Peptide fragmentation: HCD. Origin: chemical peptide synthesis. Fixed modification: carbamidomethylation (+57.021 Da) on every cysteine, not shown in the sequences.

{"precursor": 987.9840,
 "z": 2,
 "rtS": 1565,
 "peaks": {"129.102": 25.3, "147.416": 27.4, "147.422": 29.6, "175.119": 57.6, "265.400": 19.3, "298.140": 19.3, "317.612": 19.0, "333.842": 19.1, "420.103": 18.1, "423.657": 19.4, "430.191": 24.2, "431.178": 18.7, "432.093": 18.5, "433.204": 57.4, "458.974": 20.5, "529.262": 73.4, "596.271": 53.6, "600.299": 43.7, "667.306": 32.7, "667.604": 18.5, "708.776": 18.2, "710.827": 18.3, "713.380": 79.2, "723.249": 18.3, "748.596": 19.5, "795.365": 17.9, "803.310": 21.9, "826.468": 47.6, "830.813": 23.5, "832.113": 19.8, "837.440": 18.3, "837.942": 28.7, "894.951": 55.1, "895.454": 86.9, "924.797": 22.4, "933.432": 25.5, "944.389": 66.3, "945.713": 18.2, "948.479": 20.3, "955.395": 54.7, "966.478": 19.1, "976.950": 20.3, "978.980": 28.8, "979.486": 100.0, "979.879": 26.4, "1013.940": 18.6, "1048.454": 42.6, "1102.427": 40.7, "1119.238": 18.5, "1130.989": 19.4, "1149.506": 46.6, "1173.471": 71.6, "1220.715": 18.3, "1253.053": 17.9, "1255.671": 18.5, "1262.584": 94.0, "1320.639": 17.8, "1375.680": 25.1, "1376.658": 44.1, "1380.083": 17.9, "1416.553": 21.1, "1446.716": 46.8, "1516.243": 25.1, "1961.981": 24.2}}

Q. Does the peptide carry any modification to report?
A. None to report.

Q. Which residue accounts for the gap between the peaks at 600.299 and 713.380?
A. The gap equals 113.081 and corresponds to leucine or isoleucine (L/I), which has a residue mass of 113.084.

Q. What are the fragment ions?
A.
m/z 175.119: y1 +R
m/z 933.432: y7
m/z 1048.454: y8 +D
m/z 1149.506: y9 +T
m/z 1262.584: y10 +L
m/z 1375.680: y11 +I
m/z 1446.716: y12 +A
m/z 837.440: y14^2 +KV
m/z 894.951: y15^2 +D
m/z 430.191: b4
m/z 529.262: b5 +V
m/z 600.299: b6 +A
m/z 713.380: b7 +I
m/z 826.468: b8 +L
m/z 978.980: precursor-H2O^2
m/z 837.942: y14^2 13C
m/z 895.454: y15^2 13C

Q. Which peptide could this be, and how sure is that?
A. ADDKVAILTDDEEEQKR, 0.99

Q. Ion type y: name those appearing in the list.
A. y1, y7, y8, y9, y10, y11, y12, y14 and y15.